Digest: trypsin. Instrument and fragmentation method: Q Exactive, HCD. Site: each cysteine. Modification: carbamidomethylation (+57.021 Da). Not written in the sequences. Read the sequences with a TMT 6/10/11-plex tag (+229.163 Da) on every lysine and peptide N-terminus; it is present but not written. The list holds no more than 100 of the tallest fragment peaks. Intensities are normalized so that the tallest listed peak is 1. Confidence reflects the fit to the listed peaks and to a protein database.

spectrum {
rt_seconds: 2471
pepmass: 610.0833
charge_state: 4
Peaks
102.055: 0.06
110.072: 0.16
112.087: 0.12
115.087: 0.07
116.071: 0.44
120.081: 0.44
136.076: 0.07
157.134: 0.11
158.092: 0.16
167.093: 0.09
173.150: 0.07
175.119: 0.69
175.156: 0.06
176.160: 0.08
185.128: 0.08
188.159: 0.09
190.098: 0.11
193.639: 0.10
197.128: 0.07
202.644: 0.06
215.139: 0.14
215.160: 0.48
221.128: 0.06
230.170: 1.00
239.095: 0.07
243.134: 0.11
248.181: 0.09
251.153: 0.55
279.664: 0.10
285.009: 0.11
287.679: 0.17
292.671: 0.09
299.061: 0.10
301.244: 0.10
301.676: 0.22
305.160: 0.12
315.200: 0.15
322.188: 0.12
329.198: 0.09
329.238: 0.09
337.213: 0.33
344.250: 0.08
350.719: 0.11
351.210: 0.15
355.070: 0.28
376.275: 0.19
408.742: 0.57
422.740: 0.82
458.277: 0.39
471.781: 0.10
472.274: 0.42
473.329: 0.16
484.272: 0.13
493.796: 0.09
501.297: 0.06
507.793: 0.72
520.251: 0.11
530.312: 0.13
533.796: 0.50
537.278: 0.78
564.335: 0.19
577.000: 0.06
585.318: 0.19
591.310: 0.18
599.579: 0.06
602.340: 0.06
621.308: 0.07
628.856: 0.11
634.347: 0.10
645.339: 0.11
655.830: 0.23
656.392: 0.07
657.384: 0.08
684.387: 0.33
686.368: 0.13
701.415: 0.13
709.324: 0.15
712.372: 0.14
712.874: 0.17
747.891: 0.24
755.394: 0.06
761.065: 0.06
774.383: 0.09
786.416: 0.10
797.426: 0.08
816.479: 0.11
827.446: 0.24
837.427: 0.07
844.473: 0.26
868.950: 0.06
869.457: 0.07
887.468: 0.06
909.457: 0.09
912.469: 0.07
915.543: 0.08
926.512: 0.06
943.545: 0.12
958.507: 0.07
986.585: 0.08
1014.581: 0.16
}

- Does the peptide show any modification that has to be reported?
  Yes, it is modified: methylation on E5.

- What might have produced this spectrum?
  RDTVE[Methyl]VALEDKGDNTFR
Confidence in the match: 90%

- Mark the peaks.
  102.06	E immonium
112.09	R-NH3 immonium
120.08	F immonium
157.13	int AL-CO
158.09	y1-NH3
175.12	y1
185.13	int AL
193.64	b1^2
215.14	int VE[Methyl]-CO
230.17	intact tag
243.13	int VE[Methyl]
251.15	b2^2
292.67	b3-H2O^2
301.68	b3^2
305.16	y2-NH3
322.19	y2
351.21	b4^2
422.74	b5^2
472.27	b6^2
484.27	b2-NH3
501.30	b2
507.79	b7^2
520.25	y4-NH3
530.31	int DKG
533.80	y7^2
537.28	y4
564.34	b8^2
577.00	b11^3
585.32	b3-NH3
591.31	y8^2
602.34	b3
628.86	b9^2
634.35	b13^3
645.34	int DKGD
655.83	y9^2
684.39	b4-NH3
686.37	b10^2
701.42	b4
709.32	y6
712.37	y10^2
712.87	y10^2 M+1
747.89	y11^2
797.43	y12^2
816.48	a5
827.45	b5-NH3
844.47	b5
868.95	y13^2
869.46	y13^2 M+1
915.54	a6
926.51	b6-NH3
943.55	b6
986.59	a7
1014.58	b7

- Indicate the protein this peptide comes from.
  Filamin-C (Flnc, Q8VHX6), residues 422 to 438.

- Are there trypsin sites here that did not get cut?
  Missed sites: 2, after R1 and K11.